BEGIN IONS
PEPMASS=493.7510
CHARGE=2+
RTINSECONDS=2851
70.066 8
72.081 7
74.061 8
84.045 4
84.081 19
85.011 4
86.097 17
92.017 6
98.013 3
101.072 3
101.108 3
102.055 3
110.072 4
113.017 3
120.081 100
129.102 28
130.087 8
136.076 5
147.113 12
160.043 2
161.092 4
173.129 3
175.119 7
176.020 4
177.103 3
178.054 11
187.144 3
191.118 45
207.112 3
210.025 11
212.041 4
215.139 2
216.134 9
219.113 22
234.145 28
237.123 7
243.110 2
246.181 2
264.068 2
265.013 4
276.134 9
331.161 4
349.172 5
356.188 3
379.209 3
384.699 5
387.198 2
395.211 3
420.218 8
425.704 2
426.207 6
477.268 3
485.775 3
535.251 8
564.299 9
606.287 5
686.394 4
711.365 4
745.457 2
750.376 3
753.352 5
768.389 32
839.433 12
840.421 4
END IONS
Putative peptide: FAGFSKDSK 0.99
Modified residues: none; Calculated monoisotopic mass: 985.4869 Da; Mass error: +0.6 ppm; Matched intensity: 66%; Cleavages seen: 8 of 8; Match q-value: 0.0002
Fragment ions: 120.081 [imm. F], 191.118 [a2+], 768.389 [y7+], 129.102 [y1-H2O+], 234.145 [y2+], 219.113 [b2+], 84.081 [imm. K-NH3], 147.113 [y1+], 839.433 [y8+], 564.299 [y5+], 276.134 [b3+], 216.134 [y2-H2O+], 420.218 [y8++], 130.087 [y1-NH3+], 753.352 [b7+], 384.699 [y7++], 349.172 [y3+], 331.161 [y3-H2O+], 711.365 [y6+], 750.376 [y7-H2O+], 101.108 [imm. K], 356.188 [y6++], 477.268 [y4+]

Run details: Species sampled: Nicotiana benthamiana. The sample: material: leaves; extract: immunoprecipitation. Proteolytic enzyme: trypsin. Spectrometer: Q Exactive.